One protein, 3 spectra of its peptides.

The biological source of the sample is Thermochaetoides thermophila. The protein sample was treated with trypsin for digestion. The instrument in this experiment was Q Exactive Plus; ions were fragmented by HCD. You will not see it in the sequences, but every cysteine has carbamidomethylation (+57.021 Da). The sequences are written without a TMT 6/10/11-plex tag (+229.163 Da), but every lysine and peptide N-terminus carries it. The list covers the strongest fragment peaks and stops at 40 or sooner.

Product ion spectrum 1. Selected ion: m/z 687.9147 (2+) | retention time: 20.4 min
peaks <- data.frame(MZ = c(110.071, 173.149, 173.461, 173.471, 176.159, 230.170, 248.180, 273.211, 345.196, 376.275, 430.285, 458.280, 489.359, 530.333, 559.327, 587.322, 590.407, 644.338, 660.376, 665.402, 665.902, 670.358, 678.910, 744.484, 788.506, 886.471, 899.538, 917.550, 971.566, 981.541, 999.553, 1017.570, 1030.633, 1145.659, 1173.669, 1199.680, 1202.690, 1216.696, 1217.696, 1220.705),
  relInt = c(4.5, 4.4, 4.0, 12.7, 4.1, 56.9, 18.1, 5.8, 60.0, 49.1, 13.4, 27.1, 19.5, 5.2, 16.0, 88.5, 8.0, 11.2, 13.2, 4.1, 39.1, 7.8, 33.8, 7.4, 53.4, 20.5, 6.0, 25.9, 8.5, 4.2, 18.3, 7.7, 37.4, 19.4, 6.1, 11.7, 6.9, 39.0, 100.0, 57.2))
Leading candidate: DLETPTLK
Assignment confidence: 0.99
Matched peaks:
ion	m/z
b3	587.322
b1	345.196
cleaved tag	230.170
y5	788.506
y1	376.275
y7	1030.633
prec-H2O(2+)	678.910
b2	458.280
y6	917.550
b6	886.471
y2	489.359
b7	999.553
a3	559.327
a2	430.285
y3	590.407
b4-H2O	670.358
y6-H2O	899.538
b7-H2O	981.541

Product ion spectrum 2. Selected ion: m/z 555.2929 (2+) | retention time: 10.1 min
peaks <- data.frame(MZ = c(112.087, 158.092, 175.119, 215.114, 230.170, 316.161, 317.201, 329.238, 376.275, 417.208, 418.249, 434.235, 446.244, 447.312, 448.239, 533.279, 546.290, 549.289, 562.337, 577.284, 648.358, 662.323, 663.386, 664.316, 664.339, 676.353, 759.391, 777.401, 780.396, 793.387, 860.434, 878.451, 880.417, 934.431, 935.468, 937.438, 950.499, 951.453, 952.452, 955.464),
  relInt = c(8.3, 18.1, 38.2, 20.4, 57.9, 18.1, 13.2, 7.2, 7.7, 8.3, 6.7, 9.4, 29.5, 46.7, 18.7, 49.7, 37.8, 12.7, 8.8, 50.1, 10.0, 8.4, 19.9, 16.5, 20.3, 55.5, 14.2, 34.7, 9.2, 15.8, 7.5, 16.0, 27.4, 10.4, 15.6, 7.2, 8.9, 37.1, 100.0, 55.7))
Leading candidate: SEMVTTGR
Assignment confidence: 0.99
Matched peaks:
ion	m/z
cleaved tag	230.170
b4	676.353
b3	577.284
y1	175.119
prec-H2O(2+)	546.290
b5	777.401
b2	446.244
y2-NH3	215.114
y6	664.339
y3-NH3	316.161
y1-NH3	158.092
b6	878.451
y7	793.387
b7	935.468
b5-H2O	759.391
b1	317.201
a3	549.289
a4	648.358
y4	434.235
Imm-R-NH3	112.087
y4-NH3	417.208
b6-H2O	860.434
a2	418.249

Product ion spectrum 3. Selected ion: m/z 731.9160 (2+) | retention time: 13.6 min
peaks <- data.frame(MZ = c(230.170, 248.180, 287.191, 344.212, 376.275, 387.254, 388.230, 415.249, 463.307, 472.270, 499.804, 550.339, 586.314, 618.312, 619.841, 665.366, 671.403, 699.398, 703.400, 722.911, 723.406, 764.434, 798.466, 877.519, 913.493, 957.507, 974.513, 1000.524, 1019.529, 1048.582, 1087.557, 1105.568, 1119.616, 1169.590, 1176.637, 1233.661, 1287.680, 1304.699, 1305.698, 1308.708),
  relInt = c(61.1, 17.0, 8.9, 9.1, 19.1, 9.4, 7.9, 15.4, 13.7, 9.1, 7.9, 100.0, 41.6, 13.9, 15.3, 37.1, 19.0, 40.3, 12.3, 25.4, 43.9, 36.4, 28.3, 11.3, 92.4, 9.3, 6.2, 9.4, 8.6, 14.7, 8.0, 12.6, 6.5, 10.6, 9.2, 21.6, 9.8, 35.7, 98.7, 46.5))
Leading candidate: GGAGNIVDSSK
Assignment confidence: 0.99
Matched peaks:
ion	m/z
y3	550.339
b8	913.493
cleaved tag	230.170
prec-NH3(2+)	723.406
b5	586.314
b6	699.398
y4	665.366
y5	764.434
b7	798.466
prec-H2O(2+)	722.911
y1	376.275
a6	671.403
b3	415.249
y8	1048.582
y2	463.307
y6	877.519
b9	1000.524
a3	387.254
y10	1176.637
b4	472.270
b2	344.212
b1	287.191
b10	1087.557
y9	1119.616

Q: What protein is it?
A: Uncharacterized protein (CTHT_0053670, G0SBI2, Chaetomium thermophilum).

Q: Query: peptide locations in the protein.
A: GGAGNIVDSSK (10-20), DLETPTLK (28-35), SEMVTTGR (36-43).

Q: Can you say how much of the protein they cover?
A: 27/165 residues (16%).